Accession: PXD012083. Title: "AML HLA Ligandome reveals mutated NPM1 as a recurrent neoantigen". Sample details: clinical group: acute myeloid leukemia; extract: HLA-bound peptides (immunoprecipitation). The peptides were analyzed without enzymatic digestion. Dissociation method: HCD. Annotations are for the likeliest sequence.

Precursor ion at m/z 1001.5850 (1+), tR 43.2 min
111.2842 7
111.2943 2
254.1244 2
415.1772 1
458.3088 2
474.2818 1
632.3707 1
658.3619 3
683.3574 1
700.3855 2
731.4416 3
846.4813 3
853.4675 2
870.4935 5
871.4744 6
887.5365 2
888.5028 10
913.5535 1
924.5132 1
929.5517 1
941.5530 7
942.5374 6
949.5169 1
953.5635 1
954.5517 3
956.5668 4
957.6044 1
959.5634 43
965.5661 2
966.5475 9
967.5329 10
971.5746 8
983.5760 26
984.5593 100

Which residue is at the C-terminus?
Residue: leucine or isoleucine (L/I).

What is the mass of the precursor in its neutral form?
First m/z − 1.00728, then × 1: 1000.578 Da.

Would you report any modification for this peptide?
No modifications to list.

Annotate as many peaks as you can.
y4 (458.3088), y6 (632.3707), b6-17 (683.3574), b6 (700.3855), y7 (731.4416), b8-17 (853.4675), b8 (870.4935), y8 (887.5365), precursor-18 (983.5760), precursor-17 (984.5593)

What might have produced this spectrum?
NRVSSRLGL
Conf.: 0.99
Next best: -

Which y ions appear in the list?
y4, y6, y7 and y8.

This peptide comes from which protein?
Origin recognition complex subunit 1 (ORC1, Q13415), residues 665 to 673.